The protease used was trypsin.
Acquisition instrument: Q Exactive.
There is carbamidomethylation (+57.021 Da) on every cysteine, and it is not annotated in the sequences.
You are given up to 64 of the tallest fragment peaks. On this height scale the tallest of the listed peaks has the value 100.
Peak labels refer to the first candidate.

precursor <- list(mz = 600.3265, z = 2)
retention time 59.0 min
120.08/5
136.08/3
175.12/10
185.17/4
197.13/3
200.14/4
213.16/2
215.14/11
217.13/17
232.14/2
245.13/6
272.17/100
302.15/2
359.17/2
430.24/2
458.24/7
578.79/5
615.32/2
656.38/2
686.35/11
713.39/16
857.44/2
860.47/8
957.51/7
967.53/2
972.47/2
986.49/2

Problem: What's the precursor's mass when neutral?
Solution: A neutral mass of 1198.638 Da follows from (m/z − 1.00728) × 2.

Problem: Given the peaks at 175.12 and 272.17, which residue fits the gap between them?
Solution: The gap is 97.05, which matches proline (P), residue mass 97.05.

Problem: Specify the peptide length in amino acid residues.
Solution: Residues: 11.

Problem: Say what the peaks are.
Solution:
  175.12 y1
  272.17 y2
  656.38 y6
  713.39 y7
  860.47 y8
  957.51 y9
  215.14 a2
  185.17 int(VI-CO)
  213.16 int(VI)
  217.13 int(PF-CO)
  245.13 int(PF)
  302.15 int(PFG)
  359.17 int(PFGG)
  458.24 int(PFGGV)
  120.08 imm(F)

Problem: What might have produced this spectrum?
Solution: ELPFGGVIDPR (99%)

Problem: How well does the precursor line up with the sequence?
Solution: Calculation gives m/z 600.3246, hence an error of +3.2 ppm.

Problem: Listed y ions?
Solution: y1, y2, y6, y7, y8 and y9.

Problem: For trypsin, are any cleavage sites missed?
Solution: There are none.